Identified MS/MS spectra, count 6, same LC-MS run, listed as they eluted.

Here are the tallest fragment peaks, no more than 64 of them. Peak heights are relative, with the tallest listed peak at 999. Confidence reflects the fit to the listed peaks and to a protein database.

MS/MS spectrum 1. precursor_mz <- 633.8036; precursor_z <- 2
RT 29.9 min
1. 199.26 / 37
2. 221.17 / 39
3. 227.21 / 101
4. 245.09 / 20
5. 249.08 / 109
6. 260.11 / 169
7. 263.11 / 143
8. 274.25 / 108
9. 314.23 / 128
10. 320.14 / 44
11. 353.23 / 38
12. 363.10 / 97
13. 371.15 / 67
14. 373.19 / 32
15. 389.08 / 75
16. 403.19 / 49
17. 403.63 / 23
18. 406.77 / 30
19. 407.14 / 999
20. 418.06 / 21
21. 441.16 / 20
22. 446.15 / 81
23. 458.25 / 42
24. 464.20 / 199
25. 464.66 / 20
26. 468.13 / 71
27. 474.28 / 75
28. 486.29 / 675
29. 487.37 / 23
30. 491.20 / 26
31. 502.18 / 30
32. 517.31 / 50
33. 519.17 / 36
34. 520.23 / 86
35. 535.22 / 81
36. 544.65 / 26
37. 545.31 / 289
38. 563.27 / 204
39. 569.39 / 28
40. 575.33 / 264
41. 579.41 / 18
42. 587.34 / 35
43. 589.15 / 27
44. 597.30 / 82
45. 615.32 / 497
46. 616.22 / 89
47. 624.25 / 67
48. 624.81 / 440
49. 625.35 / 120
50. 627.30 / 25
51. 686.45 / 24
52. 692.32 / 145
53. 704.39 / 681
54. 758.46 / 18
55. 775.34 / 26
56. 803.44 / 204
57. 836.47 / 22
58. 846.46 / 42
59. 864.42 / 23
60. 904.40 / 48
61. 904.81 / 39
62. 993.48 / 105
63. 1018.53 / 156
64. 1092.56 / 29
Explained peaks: 274.25: y2, 403.19: y3, 474.28: y4, 575.33: y5, 704.39: y6, 803.44: y7, 904.40: y8, 1018.53: y9, 249.08: b2, 363.10: b3, 464.20: b4, 563.27: b5, 692.32: b6, 864.42: b8, 993.48: b9, 1092.56: b10, 686.45: y6-H2O, 446.15: b4-H2O, 545.31: b5-H2O, 775.34: b7-H2O, 846.46: b8-H2O, 221.17: a2, 836.47: a8, 624.81: precursor-H2O²⁺
Suggested sequence: [Gln->pyro-Glu]-QHNTVETAEVR
Certainty: 99%
Mass error: -5.8 ppm; Cleavages seen: 9 of 10; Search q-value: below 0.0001; Precursor neutral mass: 1265.593 Da

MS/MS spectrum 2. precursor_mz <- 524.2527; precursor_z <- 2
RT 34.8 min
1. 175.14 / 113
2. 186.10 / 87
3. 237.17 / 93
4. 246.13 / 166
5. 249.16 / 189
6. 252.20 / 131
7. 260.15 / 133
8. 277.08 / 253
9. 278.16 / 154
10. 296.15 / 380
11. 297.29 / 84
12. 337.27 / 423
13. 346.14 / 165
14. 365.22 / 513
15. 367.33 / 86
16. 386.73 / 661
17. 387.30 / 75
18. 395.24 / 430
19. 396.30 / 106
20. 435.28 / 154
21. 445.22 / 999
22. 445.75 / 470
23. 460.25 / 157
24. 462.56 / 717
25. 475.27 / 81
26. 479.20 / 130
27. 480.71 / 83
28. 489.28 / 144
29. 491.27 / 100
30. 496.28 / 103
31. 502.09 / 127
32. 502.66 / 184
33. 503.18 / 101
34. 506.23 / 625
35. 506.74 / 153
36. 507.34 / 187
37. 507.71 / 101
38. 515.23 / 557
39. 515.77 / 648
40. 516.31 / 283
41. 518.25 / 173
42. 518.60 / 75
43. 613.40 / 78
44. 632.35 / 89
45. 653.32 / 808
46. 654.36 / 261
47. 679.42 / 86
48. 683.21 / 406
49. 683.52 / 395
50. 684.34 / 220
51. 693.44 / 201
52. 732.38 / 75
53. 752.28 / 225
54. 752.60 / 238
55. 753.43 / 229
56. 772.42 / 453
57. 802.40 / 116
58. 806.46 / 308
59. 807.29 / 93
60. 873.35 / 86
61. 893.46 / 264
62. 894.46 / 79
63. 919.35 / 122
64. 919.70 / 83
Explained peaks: 175.14: y1, 435.28: y3, 506.23: y4, 653.32: y5, 752.28: y6, 445.22: y7²⁺, 480.71: y8²⁺, 296.15: b3, 395.24: b4, 613.40: b6, 873.35: b8, 515.23: precursor-H2O²⁺, 396.30: b4+i, 654.36: y5+i
Suggested sequence: SAHVFAMER
Certainty: 99%
Mass error: -5.6 ppm; Cleavages seen: 7 of 8; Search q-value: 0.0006; Precursor neutral mass: 1046.491 Da

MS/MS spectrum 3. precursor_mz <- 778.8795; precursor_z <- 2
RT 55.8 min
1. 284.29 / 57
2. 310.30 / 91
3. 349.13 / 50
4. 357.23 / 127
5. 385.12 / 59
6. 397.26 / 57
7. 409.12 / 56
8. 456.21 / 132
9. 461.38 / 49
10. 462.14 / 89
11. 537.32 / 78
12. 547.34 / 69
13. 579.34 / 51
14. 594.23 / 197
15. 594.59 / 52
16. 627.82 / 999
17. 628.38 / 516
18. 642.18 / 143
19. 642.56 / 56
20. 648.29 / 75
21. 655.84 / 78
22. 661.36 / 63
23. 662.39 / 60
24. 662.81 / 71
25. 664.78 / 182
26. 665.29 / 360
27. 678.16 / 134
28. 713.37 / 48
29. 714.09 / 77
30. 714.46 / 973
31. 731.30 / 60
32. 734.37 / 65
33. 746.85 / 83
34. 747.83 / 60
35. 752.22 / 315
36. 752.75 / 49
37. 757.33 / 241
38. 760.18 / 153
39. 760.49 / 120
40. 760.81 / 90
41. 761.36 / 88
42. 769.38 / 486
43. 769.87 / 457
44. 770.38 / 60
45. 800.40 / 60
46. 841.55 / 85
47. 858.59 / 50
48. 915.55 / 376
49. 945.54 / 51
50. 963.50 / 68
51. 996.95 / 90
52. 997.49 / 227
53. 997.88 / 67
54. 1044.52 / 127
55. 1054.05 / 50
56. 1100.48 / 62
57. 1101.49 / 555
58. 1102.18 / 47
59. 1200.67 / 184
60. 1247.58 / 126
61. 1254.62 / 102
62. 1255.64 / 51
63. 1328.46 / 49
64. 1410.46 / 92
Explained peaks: 310.30: y2, 409.12: y3, 537.32: y4, 594.23: y5, 757.33: y6, 858.59: y7, 915.55: y8, 1044.52: y9, 1101.49: y10, 1200.67: y11, 1328.46: y12, 665.29: y12²⁺, 357.23: b3, 456.21: b4, 642.18: b6, 800.40: b8, 963.50: b9, 1247.58: b12, 1410.46: b13, 945.54: b9-H2O, 769.87: precursor-H2O²⁺
Suggested sequence: VEQVGEGTYGQVYK
Certainty: 99%
Mass error: -4.7 ppm; Cleavages seen: 12 of 13; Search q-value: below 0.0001; Precursor neutral mass: 1555.744 Da

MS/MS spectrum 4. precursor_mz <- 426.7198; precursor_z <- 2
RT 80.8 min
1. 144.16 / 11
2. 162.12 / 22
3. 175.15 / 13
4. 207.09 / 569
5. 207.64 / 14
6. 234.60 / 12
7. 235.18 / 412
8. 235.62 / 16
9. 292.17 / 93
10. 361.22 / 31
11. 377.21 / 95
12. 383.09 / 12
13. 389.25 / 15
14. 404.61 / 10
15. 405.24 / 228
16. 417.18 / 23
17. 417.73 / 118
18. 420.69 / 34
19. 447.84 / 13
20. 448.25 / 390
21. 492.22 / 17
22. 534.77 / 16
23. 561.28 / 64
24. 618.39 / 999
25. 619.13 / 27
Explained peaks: 175.15: y1, 361.22: y2, 448.25: y3, 561.28: y4, 618.39: y5, 235.18: b2, 292.17: b3, 405.24: b4, 492.22: b5, 207.09: a2, 377.21: a4, 417.73: precursor-H2O²⁺
Suggested sequence: SFGISWR
Certainty: 99%
Mass error: -4.6 ppm; Cleavages seen: 5 of 6; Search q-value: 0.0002; Precursor neutral mass: 851.425 Da

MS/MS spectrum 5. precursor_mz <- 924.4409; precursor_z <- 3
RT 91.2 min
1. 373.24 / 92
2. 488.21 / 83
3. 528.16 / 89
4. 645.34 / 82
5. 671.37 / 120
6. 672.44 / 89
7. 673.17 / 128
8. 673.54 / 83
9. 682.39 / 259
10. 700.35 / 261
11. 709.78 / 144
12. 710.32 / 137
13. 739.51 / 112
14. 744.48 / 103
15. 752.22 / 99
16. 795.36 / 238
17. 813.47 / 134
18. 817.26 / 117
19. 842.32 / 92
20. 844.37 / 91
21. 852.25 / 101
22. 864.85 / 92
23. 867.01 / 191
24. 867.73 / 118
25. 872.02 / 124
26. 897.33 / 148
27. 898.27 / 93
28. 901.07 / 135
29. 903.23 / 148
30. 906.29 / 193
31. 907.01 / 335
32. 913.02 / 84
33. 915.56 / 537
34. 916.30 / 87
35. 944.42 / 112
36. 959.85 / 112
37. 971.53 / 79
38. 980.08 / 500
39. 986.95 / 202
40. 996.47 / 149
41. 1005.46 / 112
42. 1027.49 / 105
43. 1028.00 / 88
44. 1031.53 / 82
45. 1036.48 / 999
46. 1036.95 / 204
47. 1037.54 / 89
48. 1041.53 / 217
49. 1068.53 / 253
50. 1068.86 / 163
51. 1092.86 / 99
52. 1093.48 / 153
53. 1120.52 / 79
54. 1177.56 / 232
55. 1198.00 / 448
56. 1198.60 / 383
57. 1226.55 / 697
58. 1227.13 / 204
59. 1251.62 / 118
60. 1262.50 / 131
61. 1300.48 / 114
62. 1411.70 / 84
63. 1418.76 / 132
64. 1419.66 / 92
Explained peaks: 373.24: y3, 739.51: y7, 864.85: y17²⁺, 944.42: y18²⁺, 980.08: y19²⁺, 1036.48: y20²⁺, 1093.48: y21²⁺, 1198.00: y23²⁺, 1226.55: y24²⁺, 1300.48: y25²⁺, 901.07: y26³⁺, 700.35: b7, 813.47: b8, 903.23: b18²⁺, 682.39: b7-H2O, 795.36: b8-H2O
Suggested sequence: ATM[Oxidation]GPLIIAC[Carbamidomethyl]SEGGTSIEDLAASHPEK
Certainty: 90%
Mass error: -5.2 ppm; Cleavages seen: 12 of 26; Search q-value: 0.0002; Precursor neutral mass: 2770.301 Da

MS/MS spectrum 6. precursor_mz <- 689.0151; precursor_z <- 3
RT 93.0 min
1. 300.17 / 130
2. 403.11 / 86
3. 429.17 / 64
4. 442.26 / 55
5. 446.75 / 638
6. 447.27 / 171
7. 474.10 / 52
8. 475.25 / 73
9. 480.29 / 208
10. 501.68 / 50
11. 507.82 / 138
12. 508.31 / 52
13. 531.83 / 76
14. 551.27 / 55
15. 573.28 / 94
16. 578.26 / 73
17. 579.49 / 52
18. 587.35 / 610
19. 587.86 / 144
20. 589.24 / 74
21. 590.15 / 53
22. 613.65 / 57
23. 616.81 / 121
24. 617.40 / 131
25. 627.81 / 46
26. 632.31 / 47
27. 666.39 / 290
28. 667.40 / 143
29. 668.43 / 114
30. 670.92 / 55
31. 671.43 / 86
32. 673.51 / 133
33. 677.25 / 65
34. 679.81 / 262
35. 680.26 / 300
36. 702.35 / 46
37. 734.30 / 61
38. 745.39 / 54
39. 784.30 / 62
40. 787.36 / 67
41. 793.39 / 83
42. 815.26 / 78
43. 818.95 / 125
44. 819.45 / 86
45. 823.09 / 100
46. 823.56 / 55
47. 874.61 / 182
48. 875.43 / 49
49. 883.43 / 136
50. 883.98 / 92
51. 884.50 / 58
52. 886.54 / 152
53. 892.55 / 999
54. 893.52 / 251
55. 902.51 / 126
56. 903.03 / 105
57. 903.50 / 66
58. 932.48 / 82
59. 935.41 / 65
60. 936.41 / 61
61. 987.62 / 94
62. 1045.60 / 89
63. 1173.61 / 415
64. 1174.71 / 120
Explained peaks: 480.29: y4, 666.39: y6, 892.55: y8, 446.75: y8²⁺, 818.95: y15²⁺, 883.43: y16²⁺, 300.17: b2, 429.17: b3, 734.30: b6, 932.48: b8, 1045.60: b9, 1173.61: b10, 587.35: b10²⁺, 793.39: b14²⁺, 902.51: b16²⁺, 508.31: b4-H2O, 874.61: y16-H2O²⁺ or y8-H2O, 667.40: y6+i, 893.52: y8+i, 1174.71: b10+i
Suggested sequence: LWEPHAPTLQPESVFASR
Certainty: 99%
Mass error: -9.4 ppm; Cleavages seen: 9 of 17; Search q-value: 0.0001; Precursor neutral mass: 2064.023 Da

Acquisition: The biological material was derived from Prymnesium parvum. Proteins were digested with trypsin. Run on Orbitrap Fusion, fragmented with CID. The fragment scans are low resolution (about ±0.5 m/z).